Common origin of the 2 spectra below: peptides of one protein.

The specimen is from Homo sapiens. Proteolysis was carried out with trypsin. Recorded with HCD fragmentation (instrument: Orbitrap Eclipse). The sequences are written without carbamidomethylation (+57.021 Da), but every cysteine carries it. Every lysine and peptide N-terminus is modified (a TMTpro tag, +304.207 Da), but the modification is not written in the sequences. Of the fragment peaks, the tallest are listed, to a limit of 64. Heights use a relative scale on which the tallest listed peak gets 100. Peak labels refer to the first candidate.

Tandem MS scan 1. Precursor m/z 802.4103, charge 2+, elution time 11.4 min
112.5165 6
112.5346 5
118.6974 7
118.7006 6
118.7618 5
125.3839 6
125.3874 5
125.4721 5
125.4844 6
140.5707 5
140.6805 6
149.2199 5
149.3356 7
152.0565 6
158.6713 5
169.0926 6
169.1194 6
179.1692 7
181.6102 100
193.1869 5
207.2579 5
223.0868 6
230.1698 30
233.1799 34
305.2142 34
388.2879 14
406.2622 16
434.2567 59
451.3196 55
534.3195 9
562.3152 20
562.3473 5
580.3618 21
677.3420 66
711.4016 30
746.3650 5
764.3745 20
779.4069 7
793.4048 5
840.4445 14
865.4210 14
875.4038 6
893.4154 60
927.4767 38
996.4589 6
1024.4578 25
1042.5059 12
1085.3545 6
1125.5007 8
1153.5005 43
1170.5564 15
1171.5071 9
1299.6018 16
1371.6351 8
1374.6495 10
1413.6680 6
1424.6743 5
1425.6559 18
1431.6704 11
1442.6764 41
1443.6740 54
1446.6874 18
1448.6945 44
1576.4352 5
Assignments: 305.21 -> intact tag; 406.26 -> a1; 434.26 -> b1; 451.32 -> y1; 534.32 -> a2; 562.32 -> b2; 562.35 -> y2-H2O; 580.36 -> y2; 677.34 -> b3; 711.40 -> y3; 746.37 -> b4-H2O; 764.37 -> b4; 793.40 -> p-H2O++; 840.44 -> y4; 865.42 -> a5; 875.40 -> b5-H2O; 893.42 -> b5; 927.48 -> y5; 996.46 -> a6; 1024.46 -> b6; 1042.51 -> y6; 1125.50 -> a7; 1153.50 -> b7; 1170.56 -> y7
Candidates, best first:
- EQDSEMEK	99%

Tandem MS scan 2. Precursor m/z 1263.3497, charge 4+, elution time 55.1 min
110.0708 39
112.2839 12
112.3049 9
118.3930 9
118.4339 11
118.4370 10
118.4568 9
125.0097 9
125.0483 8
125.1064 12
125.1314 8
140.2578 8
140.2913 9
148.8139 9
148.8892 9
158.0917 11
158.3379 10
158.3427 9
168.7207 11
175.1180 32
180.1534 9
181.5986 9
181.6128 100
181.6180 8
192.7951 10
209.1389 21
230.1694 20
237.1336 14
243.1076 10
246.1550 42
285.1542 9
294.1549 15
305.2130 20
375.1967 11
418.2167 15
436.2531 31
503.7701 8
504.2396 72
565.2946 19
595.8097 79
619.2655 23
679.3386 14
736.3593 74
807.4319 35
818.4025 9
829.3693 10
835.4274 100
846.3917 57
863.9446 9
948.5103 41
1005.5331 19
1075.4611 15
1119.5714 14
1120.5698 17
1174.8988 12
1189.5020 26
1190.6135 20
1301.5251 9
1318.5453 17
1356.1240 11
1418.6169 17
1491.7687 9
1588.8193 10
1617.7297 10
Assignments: 110.07 -> imm H; 158.09 -> y1-NH3; 175.12 -> y1; 209.14 -> internal VH-CO; 237.13 -> internal VH; 243.11 -> internal GNA; 246.16 -> y2; 285.15 -> internal LGN; 294.15 -> internal GVH; 305.21 -> intact tag; 375.20 -> y3; 436.25 -> b1; 504.24 -> y4; 565.29 -> b2; 619.27 -> y5; 679.34 -> b3; 736.36 -> b4; 807.43 -> a5; 818.40 -> b5-NH3; 829.37 -> y7-NH3; 835.43 -> b5; 846.39 -> y7; 948.51 -> b6; 1005.53 -> b7; 1075.46 -> y9; 1119.57 -> b8; 1120.57 -> b8 iso1; 1189.50 -> y10; 1190.61 -> b9; 1301.53 -> y11-NH3; 1318.55 -> y11; 1588.82 -> b13; 1617.73 -> y14
Candidates, best first:
- MENGVLGNALEGVHVEEEEGEKTEDESLVENNDNIDEEAR	99%

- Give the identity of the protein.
  Nuclear autoantigenic sperm protein (NASP, P49321).

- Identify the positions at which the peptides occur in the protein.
  MENGVLGNALEGVHVEEEEGEKTEDESLVENNDNIDEEAR (101-140), EQDSEMEK (173-180).

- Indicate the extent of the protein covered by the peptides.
  In residues: 48 of 788, or 6%.